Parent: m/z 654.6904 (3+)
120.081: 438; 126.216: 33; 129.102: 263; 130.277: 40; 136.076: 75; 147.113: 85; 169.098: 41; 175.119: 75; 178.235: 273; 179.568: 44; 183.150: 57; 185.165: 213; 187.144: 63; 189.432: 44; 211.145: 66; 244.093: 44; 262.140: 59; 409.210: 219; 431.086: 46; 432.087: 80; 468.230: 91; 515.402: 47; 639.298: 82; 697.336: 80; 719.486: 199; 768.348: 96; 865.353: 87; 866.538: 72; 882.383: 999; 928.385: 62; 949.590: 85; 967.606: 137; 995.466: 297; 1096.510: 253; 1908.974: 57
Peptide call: VLKPLPAFTLNETEFDK 99%
Modified residues: none
Precursor error: -0.8 ppm
Explained intensity: 78%
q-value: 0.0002
Residues the ladder does not order: V1-A7, T13-E14
Identified fragments:
y1	147.11
y2	262.14
y3	409.21
y5	639.30
y6	768.35
y7	882.38
y8	995.47
y9	1096.51
b7	719.49
b8	866.54
b9	967.61
y1-H2O	129.10
y7-NH3	865.35
y12-H2O^2+	697.34
b4-NH3^2+	211.15
b9-H2O	949.59
a2	185.17
PA internal	169.10
NE internal	244.09
imm(F)	120.08

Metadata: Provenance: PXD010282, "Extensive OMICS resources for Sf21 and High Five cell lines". The study's record names Spodoptera frugiperda and Trichoplusia ni. Sample conditions: strain: High Five; material: cells; extract: tryptic peptides, high pH reversed-phase prefractionated; method: MaxQuant Andromeda peak list, HCD FTMS. Digestion protease: trypsin. Peaks come from MaxQuant's processed lists, in which most multiply charged fragments are given as 1+.